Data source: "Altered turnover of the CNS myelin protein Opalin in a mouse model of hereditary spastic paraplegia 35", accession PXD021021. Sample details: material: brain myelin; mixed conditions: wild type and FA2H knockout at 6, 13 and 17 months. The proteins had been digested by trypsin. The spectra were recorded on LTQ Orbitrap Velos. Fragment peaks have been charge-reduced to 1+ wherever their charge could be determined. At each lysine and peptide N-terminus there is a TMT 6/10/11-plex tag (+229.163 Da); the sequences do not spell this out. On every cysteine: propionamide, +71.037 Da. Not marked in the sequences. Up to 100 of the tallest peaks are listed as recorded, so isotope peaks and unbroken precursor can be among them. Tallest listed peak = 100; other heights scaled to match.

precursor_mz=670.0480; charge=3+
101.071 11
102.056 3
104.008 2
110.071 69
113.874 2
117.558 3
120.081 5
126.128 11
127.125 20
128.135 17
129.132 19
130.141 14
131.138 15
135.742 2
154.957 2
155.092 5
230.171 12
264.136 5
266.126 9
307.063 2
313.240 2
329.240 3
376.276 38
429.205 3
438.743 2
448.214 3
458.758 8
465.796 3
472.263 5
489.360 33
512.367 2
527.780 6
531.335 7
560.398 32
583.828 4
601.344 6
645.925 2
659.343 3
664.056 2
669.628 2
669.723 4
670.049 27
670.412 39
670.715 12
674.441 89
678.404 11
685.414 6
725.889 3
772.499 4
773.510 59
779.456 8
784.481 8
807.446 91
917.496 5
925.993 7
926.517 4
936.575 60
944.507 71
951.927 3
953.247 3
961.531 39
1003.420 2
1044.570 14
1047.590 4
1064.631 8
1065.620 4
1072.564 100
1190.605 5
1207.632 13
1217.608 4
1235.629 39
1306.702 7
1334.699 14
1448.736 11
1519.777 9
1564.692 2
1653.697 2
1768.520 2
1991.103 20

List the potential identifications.
VTTFEHQYVNAIK
Match confidence: confident
Runners-up: none found

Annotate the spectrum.
376.276 is y1 | 489.360 is y2 | 560.398 is y3 | 674.441 is y4 | 773.510 is y5 | 936.575 is y6 | 1064.631 is y7 | 601.344 is y8(2+) | 329.240 is b1 | 531.335 is b3 | 678.404 is b4 | 807.446 is b5 | 944.507 is b6 | 1072.564 is b7 | 1235.629 is b8 | 1334.699 is b9 | 1448.736 is b10 | 1519.777 is b11 | 527.780 is b7-18(2+) | 1217.608 is b8-18 | 659.343 is b9-17(2+) | 779.456 is a5 | 1044.570 is a7 | 1207.632 is a8 | 1306.702 is a9 | 670.049 is precursor(3+) | 266.126 is HQ internal | 101.071 is immonium Q | 102.056 is immonium E | 110.071 is immonium H | 120.081 is immonium F | 230.171 is intact tag | 126.128 is reporter | 127.125 is reporter | 128.135 is reporter | 129.132 is reporter | 130.141 is reporter | 131.138 is reporter

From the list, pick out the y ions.
y1, y2, y3, y4, y5, y6, y7 and y8.